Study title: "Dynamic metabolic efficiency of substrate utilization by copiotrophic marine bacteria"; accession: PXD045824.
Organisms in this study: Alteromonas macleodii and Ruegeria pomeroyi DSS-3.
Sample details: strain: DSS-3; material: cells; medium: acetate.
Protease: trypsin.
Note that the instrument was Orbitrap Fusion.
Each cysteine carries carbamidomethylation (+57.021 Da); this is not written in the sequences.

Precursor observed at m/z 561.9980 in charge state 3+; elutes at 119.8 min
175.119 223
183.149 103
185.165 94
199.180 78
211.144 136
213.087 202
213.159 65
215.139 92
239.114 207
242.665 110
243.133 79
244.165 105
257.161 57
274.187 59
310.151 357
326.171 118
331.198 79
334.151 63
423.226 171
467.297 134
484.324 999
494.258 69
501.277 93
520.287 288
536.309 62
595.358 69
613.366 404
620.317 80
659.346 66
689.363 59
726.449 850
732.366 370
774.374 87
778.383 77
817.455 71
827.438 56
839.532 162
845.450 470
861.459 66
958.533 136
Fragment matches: 175.119 y1 +R, 274.187 y2 +V, 484.324 y4 +PL, 242.665 y4^2, 613.366 y5 +E, 726.449 y6 +L, 839.532 y7 +I, 239.114 b2 +TH, 310.151 b3 +A, 520.287 b5 +PL, 732.366 b7 +PD, 845.450 b8 +L, 423.226 b8^2, 958.533 b9 +I, 536.309 b10^2 +L, 257.161 y2-17, 467.297 y4-17, 595.358 y5-18, 827.438 b8-18, 817.455 a8, 183.149 internal PL-28, 185.165 internal LV-28, 211.144 internal PL, 213.087 internal PD, 213.159 internal LV, 215.139 internal LE-28, 243.133 internal LE, 326.171 internal LPD
Rank 1: THAPLPDLILEPLVR
Estimated confidence: 0.99
Mods: none | Molecular formula: C78H130N20O21 | Intensity explained: 87% | Cleavages seen: 10 of 14 | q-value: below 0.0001 | Species: Ruegeria pomeroyi | Measured neutral mass: 1682.972 Da